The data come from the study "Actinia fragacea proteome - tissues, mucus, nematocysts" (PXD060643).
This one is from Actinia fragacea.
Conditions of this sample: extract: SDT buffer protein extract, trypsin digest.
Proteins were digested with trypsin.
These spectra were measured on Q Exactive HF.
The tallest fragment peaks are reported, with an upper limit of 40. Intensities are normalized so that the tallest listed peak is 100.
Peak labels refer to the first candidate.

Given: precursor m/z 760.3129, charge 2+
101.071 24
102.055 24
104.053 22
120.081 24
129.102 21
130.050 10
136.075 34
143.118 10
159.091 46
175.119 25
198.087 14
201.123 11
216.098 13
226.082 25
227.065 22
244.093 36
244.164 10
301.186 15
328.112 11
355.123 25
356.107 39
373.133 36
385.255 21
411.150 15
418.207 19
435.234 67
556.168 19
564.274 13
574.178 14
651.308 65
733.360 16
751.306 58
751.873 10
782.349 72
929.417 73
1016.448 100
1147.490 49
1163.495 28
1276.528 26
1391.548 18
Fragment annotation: y1 at 175.119 | y3 at 435.234 | y4 at 564.274 | y5 at 651.308 | y6 at 782.349 | y7 at 929.417 | y8 at 1016.448 | y9 at 1147.490 | y10 at 1276.528 | y11 at 1391.548 | b2 at 244.093 | b3 at 373.133 | y3-NH3 at 418.207 | b2-H2O at 226.082 | b2-NH3 at 227.065 | b3-H2O at 355.123 | b3-NH3 at 356.107 | b5-NH3 at 574.178 | a1 at 101.071 | a2 at 216.098 | precursor-H2O++ at 751.306 | E immonium at 102.055 | M immonium at 104.053 | F immonium at 120.081 | Y immonium at 136.075
Assignment: QDEMSFMSEPYR, probability 0.99
Mass error: -0.4 ppm | Bond coverage: 10 of 11 | Source protein: Endothelin-converting enzyme 1-like (LOC116294768, A0A6P8HST7) | Precursor neutral mass: 1518.611 Da | Peptide ends: one end was not made by the enzyme